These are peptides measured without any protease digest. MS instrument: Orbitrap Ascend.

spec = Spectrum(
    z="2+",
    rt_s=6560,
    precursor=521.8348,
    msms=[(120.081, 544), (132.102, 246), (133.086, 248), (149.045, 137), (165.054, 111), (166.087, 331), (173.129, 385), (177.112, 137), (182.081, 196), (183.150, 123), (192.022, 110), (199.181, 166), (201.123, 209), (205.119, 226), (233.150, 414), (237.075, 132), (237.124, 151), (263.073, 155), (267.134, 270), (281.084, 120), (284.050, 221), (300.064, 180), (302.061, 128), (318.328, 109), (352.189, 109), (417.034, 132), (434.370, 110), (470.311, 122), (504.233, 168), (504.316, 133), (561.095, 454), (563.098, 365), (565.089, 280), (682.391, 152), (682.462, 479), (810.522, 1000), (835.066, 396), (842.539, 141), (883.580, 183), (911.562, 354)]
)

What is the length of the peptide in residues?
9 residues.

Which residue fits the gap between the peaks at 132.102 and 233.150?
The residue matching the gap of 101.048 is threonine (T), residue mass 101.048.

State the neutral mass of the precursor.
Mass (neutral) 1041.655 Da, computed as (m/z − 1.00728) × 2.

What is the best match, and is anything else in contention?
- SLIRVLQTL	99%

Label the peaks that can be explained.
132.102 (y1); 173.129 (a2); 201.123 (b2); 233.150 (y2); 470.311 (b4); 682.462 (b6); 810.522 (b7); 842.539 (y7); 911.562 (b8)

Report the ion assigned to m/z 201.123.
The identity of the m/z 201.123 peak is b2: the first 2 residues (SL), charge 1+.

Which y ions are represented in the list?
y1, y2 and y7.

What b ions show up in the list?
b2, b4, b6, b7 and b8.

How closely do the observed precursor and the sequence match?
The theoretical value, m/z 521.8346, yields a relative error of +0.4 ppm.